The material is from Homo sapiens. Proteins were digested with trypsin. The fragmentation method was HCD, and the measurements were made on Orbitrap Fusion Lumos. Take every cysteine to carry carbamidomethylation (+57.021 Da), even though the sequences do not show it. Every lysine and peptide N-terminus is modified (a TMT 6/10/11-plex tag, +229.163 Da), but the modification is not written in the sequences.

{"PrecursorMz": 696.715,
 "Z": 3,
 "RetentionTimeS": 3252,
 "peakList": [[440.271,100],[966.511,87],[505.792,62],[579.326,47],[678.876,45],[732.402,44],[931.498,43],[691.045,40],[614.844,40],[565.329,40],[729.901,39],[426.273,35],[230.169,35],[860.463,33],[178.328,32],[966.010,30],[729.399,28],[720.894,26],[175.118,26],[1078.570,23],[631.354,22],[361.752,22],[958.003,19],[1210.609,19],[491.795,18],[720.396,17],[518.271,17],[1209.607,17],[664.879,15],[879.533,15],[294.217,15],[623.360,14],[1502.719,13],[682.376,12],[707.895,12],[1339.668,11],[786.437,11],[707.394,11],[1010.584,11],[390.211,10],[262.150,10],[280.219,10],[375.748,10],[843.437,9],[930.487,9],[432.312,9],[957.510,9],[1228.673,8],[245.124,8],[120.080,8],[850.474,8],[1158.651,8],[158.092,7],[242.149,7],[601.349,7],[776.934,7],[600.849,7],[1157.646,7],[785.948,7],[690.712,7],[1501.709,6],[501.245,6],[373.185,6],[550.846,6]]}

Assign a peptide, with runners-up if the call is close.
1) KYEMFAQTLQQSR: secure

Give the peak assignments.
175.118	y(1) +R
262.150	y(2) +S
390.211	y(3) +Q
518.271	y(4) +Q
631.354	y(5) +L
732.402	y(6) +T
860.463	y(7) +Q
931.498	y(8) +A
1078.570	y(9) +F
1209.607	y(10) +M
1501.709	y(12) +YE
294.217	b(1)++ +K
375.748	b(2)++ +Y
879.533	b(3) +E
440.271	b(3)++
1010.584	b(4) +M
505.792	b(4)++
1157.646	b(5) +F
579.326	b(5)++
1228.673	b(6) +A
614.844	b(6)++
678.876	b(7)++ +Q
729.399	b(8)++ +T
785.948	b(9)++ +L
957.510	b(12)++ +QQS
158.092	y(1)-NH3
245.124	y(2)-NH3
373.185	y(3)-NH3
501.245	y(4)-NH3
843.437	y(7)-NH3
720.396	b(8)-H2O++
720.894	b(8)-NH3++
776.934	b(9)-H2O++
690.712	precursor-H2O+++
691.045	precursor-NH3+++
242.149	int LQ
120.080	imm(F)
230.169	cleaved tag
729.901	b(8)++ 13C
1158.651	b(5) 13C
1210.609	y(10) 13C